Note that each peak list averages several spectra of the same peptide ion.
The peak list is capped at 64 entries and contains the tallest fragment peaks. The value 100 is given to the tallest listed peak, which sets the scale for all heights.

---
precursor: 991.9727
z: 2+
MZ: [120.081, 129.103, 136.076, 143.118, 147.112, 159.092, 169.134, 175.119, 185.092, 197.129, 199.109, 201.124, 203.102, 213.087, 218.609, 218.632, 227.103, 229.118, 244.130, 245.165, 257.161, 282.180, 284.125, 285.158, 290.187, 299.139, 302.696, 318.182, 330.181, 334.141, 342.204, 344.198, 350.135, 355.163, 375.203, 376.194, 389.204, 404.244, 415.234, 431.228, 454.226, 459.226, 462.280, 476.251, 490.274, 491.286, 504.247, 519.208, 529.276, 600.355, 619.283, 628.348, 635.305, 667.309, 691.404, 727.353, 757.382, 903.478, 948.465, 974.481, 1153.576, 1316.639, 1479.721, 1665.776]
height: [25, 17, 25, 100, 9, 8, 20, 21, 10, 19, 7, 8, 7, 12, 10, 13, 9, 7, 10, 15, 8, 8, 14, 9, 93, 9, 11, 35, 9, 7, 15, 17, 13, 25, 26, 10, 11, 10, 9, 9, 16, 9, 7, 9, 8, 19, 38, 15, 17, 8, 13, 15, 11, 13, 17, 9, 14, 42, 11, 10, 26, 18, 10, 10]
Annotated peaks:
  120.081 immonium F
  129.103 y1-H2O
  136.076 immonium Y
  143.118 a1
  147.112 y1
  185.092 int(SP)
  201.124 int(SL)
  213.087 int(PD)
  290.187 a2
  318.182 b2
  334.141 int(FGE)
  350.135 int(GEY)
  375.203 b3
  404.244 y4
  476.251 a4
  491.286 y5
  504.247 b4
  667.309 b5
  691.404 y7
  903.478 y9
  1153.576 y11
  1316.639 y12
  1479.721 y13
  1665.776 y15
Sequences that fit:
1. [Carbamidomethyl]-LFGEYYYSPDSLSSGIK, 98%
Modifications: carbamidomethylation on the N-terminus; Formula: C92H131N19O30; Matched intensity: 56%; Residues whose order the peaks leave open: L1-F2, Y7-S8, P9-D10, S11-L12, S14-I16

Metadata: Source species: Escherichia coli. The data were collected using HCD fragmentation.